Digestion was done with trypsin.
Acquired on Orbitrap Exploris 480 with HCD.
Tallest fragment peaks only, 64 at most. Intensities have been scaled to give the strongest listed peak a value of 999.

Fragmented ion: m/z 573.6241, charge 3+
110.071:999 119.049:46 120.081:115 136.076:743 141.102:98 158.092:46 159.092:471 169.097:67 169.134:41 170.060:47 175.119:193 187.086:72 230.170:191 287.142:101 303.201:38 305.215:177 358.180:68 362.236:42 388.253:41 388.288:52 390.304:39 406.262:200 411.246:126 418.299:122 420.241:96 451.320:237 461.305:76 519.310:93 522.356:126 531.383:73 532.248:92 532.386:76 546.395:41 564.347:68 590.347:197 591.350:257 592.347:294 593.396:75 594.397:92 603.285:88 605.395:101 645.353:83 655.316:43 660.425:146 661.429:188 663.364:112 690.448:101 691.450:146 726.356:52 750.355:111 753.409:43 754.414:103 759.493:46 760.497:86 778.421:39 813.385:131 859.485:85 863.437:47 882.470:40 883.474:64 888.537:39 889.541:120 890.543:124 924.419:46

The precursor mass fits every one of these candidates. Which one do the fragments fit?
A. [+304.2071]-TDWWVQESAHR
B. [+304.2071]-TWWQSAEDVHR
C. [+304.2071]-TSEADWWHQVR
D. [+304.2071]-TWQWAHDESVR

B, i.e. [+304.2071]-TWWQSAEDVHR. In terms of matched b and y ions, the counts are 2 for A, 8 for B, 2 for C and 4 for D.

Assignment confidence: very strong, 99%
Annotation:
m/z 110.071: imm. H
m/z 158.092: y1-NH3
m/z 159.092: imm. W
m/z 175.119: y1
m/z 305.215: tag ion
m/z 406.262: b1
m/z 411.246: y3
m/z 564.347: a2
m/z 592.347: b2
m/z 655.316: y5
m/z 726.356: y6
m/z 778.421: b3
m/z 813.385: y7
m/z 924.419: y8-NH3
Apparently also in the isolation window: [+304.2071]-LLEVEHPAAK[+304.2071], charge 3, m/z 572.35; its peaks: y1 451.320, y2 522.356, b2 531.383, y3 593.396, b3 660.425, y4 690.448, b4 759.493, b5 888.537